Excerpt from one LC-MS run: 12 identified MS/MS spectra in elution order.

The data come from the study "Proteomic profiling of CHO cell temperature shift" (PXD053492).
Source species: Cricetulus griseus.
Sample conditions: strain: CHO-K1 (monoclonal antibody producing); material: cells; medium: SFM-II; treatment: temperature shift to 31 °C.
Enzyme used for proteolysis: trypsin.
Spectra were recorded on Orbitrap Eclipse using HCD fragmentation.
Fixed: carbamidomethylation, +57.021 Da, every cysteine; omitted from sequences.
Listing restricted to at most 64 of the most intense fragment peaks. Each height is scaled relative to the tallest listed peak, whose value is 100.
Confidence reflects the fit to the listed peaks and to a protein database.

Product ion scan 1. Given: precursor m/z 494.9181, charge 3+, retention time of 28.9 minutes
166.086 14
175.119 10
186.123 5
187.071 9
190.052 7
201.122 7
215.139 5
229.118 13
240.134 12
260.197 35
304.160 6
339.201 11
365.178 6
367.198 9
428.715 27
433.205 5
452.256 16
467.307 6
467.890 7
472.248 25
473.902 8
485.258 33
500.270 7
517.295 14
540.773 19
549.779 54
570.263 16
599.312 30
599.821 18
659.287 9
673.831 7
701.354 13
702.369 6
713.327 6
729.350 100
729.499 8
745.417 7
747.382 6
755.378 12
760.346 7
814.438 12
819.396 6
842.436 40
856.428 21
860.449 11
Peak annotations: 549.779 is y9^2+, 485.258 is y8^2+, 599.312 is y10^2+, 428.715 is y7^2+, 856.428 is y7, 540.773 is y9-H2O^2+, 570.263 is y4, 755.378 is y6, 175.119 is y1, 187.071 is b2, 367.198 is b4-H2O, 304.160 is y2, 433.205 is y3
Proposed peptides:
  EGVVEITGKHEER (90%)
Intensity explained: 36%
Bonds covered: 10 of 12
Neutral mass: 1481.732 Da
Order taken from the database: E1-G2, G8-K9

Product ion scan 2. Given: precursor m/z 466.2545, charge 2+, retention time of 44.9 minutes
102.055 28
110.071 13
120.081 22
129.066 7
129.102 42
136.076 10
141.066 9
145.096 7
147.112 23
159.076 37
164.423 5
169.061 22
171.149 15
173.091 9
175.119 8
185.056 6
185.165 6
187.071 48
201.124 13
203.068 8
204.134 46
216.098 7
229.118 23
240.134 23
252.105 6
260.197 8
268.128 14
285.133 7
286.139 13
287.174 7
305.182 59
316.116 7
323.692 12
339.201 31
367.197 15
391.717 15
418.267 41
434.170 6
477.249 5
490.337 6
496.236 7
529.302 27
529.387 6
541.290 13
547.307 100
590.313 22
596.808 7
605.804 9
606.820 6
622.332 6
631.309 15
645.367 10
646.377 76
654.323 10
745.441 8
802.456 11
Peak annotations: 547.307 is y5, 646.377 is y6, 305.182 is y3, 187.071 is b2, 204.134 is y2, 129.102 is y1-H2O, 418.267 is y4, 159.076 is a2, 102.055 is a1, 529.302 is y5-H2O, 147.112 is y1, 229.118 is internal VE, 169.061 is b2-H2O, 367.197 is b4-H2O, 268.128 is b3-H2O, 286.139 is b3, 201.124 is y4-NH3^2+, 323.692 is y6^2+, 745.441 is y7, 287.174 is y3-H2O, 496.236 is b5-H2O
Proposed peptides:
  EGVVEITGK (99%)
Intensity explained: 65%
Bonds covered: 7 of 8
Neutral mass: 930.494 Da
Order taken from the database: E1-G2

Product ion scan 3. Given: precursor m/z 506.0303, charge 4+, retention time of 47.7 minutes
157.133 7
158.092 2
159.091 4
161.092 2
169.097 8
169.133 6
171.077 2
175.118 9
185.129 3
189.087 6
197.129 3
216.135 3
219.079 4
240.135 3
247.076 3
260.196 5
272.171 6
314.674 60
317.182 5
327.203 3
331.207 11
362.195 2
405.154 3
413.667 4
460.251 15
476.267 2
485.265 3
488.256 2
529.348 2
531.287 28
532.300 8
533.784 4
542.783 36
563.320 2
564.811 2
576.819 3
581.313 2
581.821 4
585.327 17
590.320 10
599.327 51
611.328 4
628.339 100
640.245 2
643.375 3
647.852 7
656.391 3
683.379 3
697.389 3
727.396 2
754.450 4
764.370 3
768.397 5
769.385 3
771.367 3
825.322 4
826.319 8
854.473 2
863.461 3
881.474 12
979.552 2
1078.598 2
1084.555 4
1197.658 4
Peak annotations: 628.339 is y6, 314.674 is y6^2+, 599.327 is b12^2+, 542.783 is b11^2+, 531.287 is y5, 460.251 is y4, 331.207 is y3, 590.320 is b12-H2O^2+, 175.118 is y1, 169.097 is internal PA, 647.852 is b13^2+, 189.087 is b2, 169.133 is internal PV-CO, 317.182 is b3, 533.784 is b11-H2O^2+, 159.091 is b3^2+, 1084.555 is b11, 1197.658 is b12, 485.265 is b10^2+, 697.389 is b14^2+, 240.135 is internal PAA, 327.203 is internal KPT, 197.129 is internal PV, 643.375 is b6, 216.135 is internal SK, 362.195 is b11^3+, 161.092 is a2, 158.092 is y1-NH3, 171.077 is b2-H2O, 476.267 is b10-H2O^2+
Proposed peptides:
  TSKPTKPAASDLPVPAEGVR (99%)
Intensity explained: 74%
Bonds covered: 12 of 19
Neutral mass: 2020.092 Da
Order taken from the database: T1-S2, P4-K6, P7-S10, G18-V19

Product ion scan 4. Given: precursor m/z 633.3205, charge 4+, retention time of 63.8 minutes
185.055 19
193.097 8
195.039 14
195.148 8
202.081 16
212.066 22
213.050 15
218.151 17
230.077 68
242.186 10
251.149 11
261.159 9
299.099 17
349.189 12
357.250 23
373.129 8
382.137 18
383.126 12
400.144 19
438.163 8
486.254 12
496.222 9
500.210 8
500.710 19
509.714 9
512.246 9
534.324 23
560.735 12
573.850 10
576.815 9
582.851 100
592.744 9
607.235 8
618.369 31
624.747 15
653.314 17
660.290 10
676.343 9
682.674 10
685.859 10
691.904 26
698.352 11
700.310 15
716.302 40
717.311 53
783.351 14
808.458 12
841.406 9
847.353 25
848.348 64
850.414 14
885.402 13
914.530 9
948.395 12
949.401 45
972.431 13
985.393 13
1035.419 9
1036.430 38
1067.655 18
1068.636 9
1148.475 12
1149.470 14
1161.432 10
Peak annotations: 582.851 is y10^2+, 618.369 is y11^2+, 691.904 is y12^2+, 534.324 is y9^2+, 357.250 is y3, 1067.655 is y9, 486.254 is b4, 1148.475 is b10, 242.186 is b2, 573.850 is y10-H2O^2+
Proposed peptides:
  IKDEPDDDGYFAPPKEDIKPLK (90%)
Intensity explained: 23%
Bonds covered: 7 of 21
Neutral mass: 2529.253 Da
Order taken from the database: I1-K2, D3-E4, P5-Y10, P14-K19, P20-K22
Further peaks fit a co-eluting peptide: DNSTMGYM(+15.99)MAK, 2+, precursor 632.75. Ions: 218.151 is y2, 230.077 is b2, 349.189 is y3, 496.222 is y4, 847.353 is y7, 948.395 is y8, 1149.470 is y10

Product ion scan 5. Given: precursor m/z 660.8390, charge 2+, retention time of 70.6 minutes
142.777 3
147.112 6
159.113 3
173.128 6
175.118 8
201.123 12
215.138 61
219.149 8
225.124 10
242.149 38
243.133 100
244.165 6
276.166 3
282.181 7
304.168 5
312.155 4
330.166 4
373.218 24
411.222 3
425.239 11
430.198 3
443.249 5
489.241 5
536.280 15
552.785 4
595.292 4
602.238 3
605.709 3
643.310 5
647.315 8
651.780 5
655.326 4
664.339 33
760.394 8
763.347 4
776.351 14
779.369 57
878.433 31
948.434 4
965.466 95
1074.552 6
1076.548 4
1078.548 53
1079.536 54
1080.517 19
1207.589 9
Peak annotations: 243.133 is b2, 965.466 is y8, 215.138 is a2, 779.369 is y6, 1078.548 is y9, 664.339 is y5, 878.433 is y7, 373.218 is y3, 536.280 is y4, 201.123 is internal IS, 425.239 is b4-H2O, 225.124 is b2-H2O, 1207.589 is y10, 647.315 is y5-NH3, 175.118 is y1, 173.128 is internal IS-CO, 443.249 is b4, 312.155 is internal EIS-H2O, 948.434 is y8-NH3, 595.292 is y10-H2O^2+, 330.166 is internal EIS, 276.166 is y2
Proposed peptides:
  LEISVDQYPTR (99%)
Intensity explained: 72%
Bonds covered: 10 of 10
Neutral mass: 1319.663 Da
Order taken from the database: none

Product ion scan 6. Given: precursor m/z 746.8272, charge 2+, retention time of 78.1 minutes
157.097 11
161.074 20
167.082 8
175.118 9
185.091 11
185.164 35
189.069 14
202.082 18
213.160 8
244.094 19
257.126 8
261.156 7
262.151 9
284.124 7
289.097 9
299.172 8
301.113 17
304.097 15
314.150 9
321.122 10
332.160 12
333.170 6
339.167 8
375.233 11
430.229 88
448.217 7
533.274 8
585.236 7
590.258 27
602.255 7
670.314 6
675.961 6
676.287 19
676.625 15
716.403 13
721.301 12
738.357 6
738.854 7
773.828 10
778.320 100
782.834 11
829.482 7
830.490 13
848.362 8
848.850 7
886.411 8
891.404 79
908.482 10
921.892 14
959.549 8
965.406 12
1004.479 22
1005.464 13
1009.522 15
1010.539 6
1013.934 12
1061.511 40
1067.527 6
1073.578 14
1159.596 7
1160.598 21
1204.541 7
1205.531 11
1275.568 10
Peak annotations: 778.320 is y7, 430.229 is y4, 891.404 is y8, 1061.511 is y10, 590.258 is y5, 1004.479 is y9, 161.074 is a2, 244.094 is internal DQ, 301.113 is internal DQG, 304.097 is b3, 189.069 is b2, 721.301 is y6, 299.172 is internal QGL, 602.255 is b6, 585.236 is b6-NH3, 284.124 is internal PGE
Proposed peptides:
  GMDQGLLGMCPGEK (99%)
Intensity explained: 49%
Bonds covered: 9 of 13
Neutral mass: 1491.640 Da
Order taken from the database: G1-M2, P11-K14
Further peaks fit a co-eluting peptide: SGGMSNELNNIISR, 2+, precursor 746.36. Ions: 175.118 is y1, 202.082 is b3, 262.151 is y2, 375.233 is y3, 716.403 is y6, 829.482 is y7

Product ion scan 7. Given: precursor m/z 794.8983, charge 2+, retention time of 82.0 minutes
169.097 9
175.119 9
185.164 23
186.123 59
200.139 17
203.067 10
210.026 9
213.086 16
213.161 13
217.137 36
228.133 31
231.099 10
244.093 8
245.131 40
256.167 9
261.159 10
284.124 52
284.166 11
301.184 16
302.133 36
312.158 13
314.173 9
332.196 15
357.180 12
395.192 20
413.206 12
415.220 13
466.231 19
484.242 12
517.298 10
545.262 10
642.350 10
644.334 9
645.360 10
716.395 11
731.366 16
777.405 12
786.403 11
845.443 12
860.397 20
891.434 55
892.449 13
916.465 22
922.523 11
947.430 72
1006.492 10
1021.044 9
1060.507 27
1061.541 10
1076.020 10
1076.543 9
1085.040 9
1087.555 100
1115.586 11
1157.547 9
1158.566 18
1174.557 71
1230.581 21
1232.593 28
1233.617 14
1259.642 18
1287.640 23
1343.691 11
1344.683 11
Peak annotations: 1087.555 is y9, 891.434 is y7, 1287.640 is b12-H2O, 1259.642 is y11, 213.086 is b2-H2O, 312.158 is b3-H2O, 484.242 is b5-H2O, 413.206 is b4-H2O, 777.405 is b8-H2O, 786.403 is precursor-NH3^2+, 231.099 is b2
Proposed peptides:
  ETVTAPVPFDFTHK (90%)
Intensity explained: 22%
Bonds covered: 4 of 13
Neutral mass: 1587.782 Da
Order taken from the database: E1-T2, T4-A5, P6-V7, P8-K14

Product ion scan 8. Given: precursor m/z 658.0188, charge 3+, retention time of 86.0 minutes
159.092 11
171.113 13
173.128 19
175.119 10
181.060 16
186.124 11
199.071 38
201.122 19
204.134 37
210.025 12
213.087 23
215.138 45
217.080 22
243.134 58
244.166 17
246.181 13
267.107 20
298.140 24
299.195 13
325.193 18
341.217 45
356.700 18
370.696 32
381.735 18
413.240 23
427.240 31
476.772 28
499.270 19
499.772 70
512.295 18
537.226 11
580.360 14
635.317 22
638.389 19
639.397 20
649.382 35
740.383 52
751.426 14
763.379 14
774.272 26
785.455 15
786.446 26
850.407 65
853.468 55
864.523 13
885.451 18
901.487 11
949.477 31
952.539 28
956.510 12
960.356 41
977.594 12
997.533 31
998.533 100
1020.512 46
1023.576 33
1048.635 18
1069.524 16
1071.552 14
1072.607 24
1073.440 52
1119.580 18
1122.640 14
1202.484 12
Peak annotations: 850.407 is y8, 853.468 is b7, 740.383 is b6, 1020.512 is y10, 204.134 is y2, 1023.576 is b9, 370.696 is b6^2+, 427.240 is b7^2+, 949.477 is y9, 952.539 is b8, 476.772 is b8^2+, 635.317 is y6, 1119.580 is y11, 512.295 is b9^2+, 1122.640 is b10, 763.379 is y7, 580.360 is b5, 956.510 is y10-CH4SO, 186.124 is y2-H2O
Proposed peptides:
  VRPLNCIVAVSQNM(+15.99)GIGK (99%)
Intensity explained: 34%
Bonds covered: 9 of 17
Neutral mass: 1971.035 Da
Order taken from the database: V1-N5, N13-I16, G17-K18
Further peaks fit a co-eluting peptide: ESVPDFPLSPPK, 2+, precursor 656.84. Ions: 217.080 is b2, 244.166 is y2, 341.217 is y3, 638.389 is y6, 785.455 is y7, 997.533 is y9, 1069.524 is b10

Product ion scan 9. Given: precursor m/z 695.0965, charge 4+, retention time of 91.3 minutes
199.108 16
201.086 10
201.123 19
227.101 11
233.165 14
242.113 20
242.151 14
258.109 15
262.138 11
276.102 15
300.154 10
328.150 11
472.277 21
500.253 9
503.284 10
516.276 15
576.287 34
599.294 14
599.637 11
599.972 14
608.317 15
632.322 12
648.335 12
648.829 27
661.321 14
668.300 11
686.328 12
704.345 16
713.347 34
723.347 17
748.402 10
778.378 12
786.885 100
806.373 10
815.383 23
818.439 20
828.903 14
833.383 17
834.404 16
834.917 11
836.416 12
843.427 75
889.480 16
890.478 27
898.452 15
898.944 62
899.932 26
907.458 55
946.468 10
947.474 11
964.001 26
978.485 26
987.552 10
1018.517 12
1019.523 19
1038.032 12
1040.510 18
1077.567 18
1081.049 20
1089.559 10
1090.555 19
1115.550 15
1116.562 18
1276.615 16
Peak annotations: 786.885 is y13^2+, 843.427 is y14^2+, 898.944 is y15-NH3^2+, 907.458 is y15^2+, 713.347 is y12^2+, 648.829 is y11^2+, 964.001 is y16^2+, 242.113 is b3-H2O, 1081.049 is y18^2+, 1116.562 is y19^2+, 833.383 is b9-H2O, 704.345 is y12-H2O^2+, 898.452 is y15-H2O^2+, 258.109 is internal EQ, 242.151 is internal LQ, 632.322 is y5, 778.378 is y13-NH3^2+, 947.474 is b10-H2O iso1, 262.138 is y2, 834.917 is y14-NH3^2+, 503.284 is y4, 946.468 is b10-H2O, 987.552 is y8
Proposed peptides:
  GTTGTQASFLQLFEGDHQKVEQLDK (99%)
Intensity explained: 48%
Bonds covered: 12 of 24
Neutral mass: 2776.357 Da
Order taken from the database: G1-Q6, S8-F9, G15-H17, Q18-V20, Q22-L23, D24-K25
Further peaks fit a co-eluting peptide: IGEAEAAVIEAMGK, 2+, precursor 694.86. Ions: 300.154 is b3, 648.335 is y6, 818.439 is y8, 889.480 is y9, 1018.517 is y10, 1089.559 is y11

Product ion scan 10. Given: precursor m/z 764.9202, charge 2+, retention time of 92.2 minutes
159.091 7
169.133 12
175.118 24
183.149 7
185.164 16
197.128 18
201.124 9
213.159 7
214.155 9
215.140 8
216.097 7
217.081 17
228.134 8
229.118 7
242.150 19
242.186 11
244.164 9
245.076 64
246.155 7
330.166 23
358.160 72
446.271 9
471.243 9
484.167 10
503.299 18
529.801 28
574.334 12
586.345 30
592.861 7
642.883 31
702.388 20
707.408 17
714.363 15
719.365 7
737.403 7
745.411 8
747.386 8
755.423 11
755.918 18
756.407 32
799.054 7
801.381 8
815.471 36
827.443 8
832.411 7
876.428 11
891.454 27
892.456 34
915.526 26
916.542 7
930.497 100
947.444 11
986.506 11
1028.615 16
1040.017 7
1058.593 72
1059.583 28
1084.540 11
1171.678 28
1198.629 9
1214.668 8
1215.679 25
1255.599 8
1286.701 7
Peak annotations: 930.497 is y8, 358.160 is b3, 1058.593 is y9, 245.076 is b2, 815.471 is y7, 756.407 is precursor-NH3^2+, 642.883 is y11^2+, 586.345 is y10^2+, 529.801 is y9^2+, 1171.678 is y10, 175.118 is y1, 330.166 is a3, 702.388 is y6, 242.150 is internal LQ, 755.918 is precursor-H2O^2+, 707.408 is y12^2+, 217.081 is a2, 714.363 is b6, 574.334 is y5, 242.186 is internal LK, 471.243 is b4, 201.124 is internal SI, 446.271 is y4, 214.155 is internal LQ-CO, 827.443 is b7, 216.097 is internal QS, 246.155 is y2, 229.118 is internal DL
Proposed peptides:
  DELLKDLQQSIAR (99%)
Intensity explained: 63%
Bonds covered: 11 of 12
Neutral mass: 1527.826 Da
Order taken from the database: S10-I11

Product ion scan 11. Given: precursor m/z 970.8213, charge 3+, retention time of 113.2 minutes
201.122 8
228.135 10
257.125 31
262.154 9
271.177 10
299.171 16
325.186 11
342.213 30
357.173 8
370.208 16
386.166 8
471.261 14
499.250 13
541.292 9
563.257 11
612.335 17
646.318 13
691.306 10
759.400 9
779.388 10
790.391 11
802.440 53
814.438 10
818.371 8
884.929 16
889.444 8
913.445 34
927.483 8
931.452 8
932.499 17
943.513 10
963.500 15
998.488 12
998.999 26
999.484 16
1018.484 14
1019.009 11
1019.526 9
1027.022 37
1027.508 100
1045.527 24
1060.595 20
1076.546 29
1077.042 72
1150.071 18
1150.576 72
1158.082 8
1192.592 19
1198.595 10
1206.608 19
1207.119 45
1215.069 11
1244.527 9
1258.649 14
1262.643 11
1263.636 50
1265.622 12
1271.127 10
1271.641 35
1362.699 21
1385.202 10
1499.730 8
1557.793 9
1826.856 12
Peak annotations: 1027.508 is y10-H2O, 1077.042 is y22^2+ iso1, 802.440 is y8, 1263.636 is y12, 1207.119 is y24^2+ iso1, 1027.022 is y21^2+, 913.445 is y18^2+, 257.125 is b4, 342.213 is a5, 1076.546 is y22^2+, 1045.527 is y10, 1362.699 is y13, 1192.592 is y11, 1206.608 is y24^2+, 1150.071 is y23^2+, 612.335 is b7, 884.929 is y17^2+, 299.171 is internal AGGI, 370.208 is b5, 1018.484 is y21-NH3^2+, 499.250 is b6, 998.488 is y20^2+, 1262.643 is y25-NH3^2+, 325.186 is internal GIGP, 228.135 is internal GGI, 1271.127 is y25^2+, 262.154 is y2, 759.400 is b8, 201.122 is internal SL
Proposed peptides:
  AAGGIELFVGGIGPDGHVAFNEPGSSLVSR (99%)
Intensity explained: 61%
Bonds covered: 15 of 29
Neutral mass: 2909.442 Da
Order taken from the database: A1-G4, G11-I12, P14-H17, N21-E22, P23-V28, S29-R30

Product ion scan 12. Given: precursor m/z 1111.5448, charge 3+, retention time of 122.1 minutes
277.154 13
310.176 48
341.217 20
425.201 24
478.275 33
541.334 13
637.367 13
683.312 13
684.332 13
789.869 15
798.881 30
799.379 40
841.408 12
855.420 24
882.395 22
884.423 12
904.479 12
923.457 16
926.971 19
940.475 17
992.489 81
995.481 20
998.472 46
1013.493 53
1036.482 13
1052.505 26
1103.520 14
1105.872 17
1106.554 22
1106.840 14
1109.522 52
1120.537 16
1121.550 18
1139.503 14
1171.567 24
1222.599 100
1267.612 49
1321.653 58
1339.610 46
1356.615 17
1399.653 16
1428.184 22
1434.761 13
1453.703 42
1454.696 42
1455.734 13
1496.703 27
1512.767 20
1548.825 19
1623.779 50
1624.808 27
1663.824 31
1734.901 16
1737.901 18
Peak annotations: 992.489 is y8, 1623.779 is y13, 1267.612 is y10, 310.176 is y2, 1339.610 is b13, 1454.696 is b26^2+, 1453.703 is y11, 799.379 is b15^2+ iso1, 478.275 is b4, 798.881 is b15^2+, 1496.703 is y26^2+, 1052.505 is b10, 855.420 is b16^2+, 425.201 is y3, 1428.184 is y25^2+, 341.217 is b3, 1121.550 is y9 iso1, 1105.872 is precursor-NH3^3+, 940.475 is b18^2+, 923.457 is b9, 1120.537 is y9, 1399.653 is y24^2+, 789.869 is b15-H2O^2+, 1103.520 is y9-NH3, 637.367 is y5
Proposed peptides:
  NIIHGSDSVESAEKEIGLWFQPEELVDYK (99%)
Intensity explained: 51%
Bonds covered: 15 of 28
Neutral mass: 3331.613 Da
Order taken from the database: N1-I3, S6-V9, S11-E13, K14-E15, G17-L18, P22-E24, L25-V26, Y28-K29